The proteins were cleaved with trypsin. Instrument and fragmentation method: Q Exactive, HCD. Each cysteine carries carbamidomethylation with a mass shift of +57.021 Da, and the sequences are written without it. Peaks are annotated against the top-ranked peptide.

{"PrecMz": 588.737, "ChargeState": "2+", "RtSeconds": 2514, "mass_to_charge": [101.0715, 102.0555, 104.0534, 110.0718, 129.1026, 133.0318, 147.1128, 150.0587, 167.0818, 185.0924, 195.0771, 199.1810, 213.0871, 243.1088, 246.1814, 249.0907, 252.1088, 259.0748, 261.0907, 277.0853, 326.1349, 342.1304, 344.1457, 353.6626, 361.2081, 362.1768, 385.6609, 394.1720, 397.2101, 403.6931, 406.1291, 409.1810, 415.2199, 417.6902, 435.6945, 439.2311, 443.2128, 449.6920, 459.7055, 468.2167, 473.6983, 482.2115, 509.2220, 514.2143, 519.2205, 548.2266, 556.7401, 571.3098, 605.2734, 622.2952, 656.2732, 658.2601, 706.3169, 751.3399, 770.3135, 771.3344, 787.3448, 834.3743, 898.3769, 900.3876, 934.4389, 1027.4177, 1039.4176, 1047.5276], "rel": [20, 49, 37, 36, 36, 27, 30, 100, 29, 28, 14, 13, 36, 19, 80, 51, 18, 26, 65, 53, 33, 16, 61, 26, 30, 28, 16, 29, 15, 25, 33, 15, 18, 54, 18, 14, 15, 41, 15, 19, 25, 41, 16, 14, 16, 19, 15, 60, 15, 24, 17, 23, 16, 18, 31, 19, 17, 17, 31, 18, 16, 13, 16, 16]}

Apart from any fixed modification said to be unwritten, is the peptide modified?
Yes, as follows: oxidation on M1.

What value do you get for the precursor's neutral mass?
Evaluating 2 × (m/z − 1.00728) gives 1175.459 Da.

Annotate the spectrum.
150.06 y1; 261.09 y2-H2O; 277.09 b2; 249.09 a2; 102.06 immonium E; 449.69 b7++; 104.05 immonium M; 110.07 immonium H; 213.09 b2-CH4SO; 406.13 b3; 770.31 b6; 898.38 b7; 259.07 b2-H2O; 658.26 y5; 101.07 immonium Q; 900.39 y7; 656.27 b5; 834.37 b7-CH4SO; 519.22 b4; 706.32 b6-CH4SO; 385.66 b6++; 342.13 b3-CH4SO; 556.74 precursor-CH4SO++; 514.21 b8++; 1027.42 b8

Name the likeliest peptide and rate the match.
1. M[Oxidation]EELHNQEM (confidence 99%)

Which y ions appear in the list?
y1, y5 and y7.

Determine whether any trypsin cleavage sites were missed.
The peptide contains none.

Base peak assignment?
The ion observed at m/z 150.0587 is y1. It represents the last residue (M), charge 1+.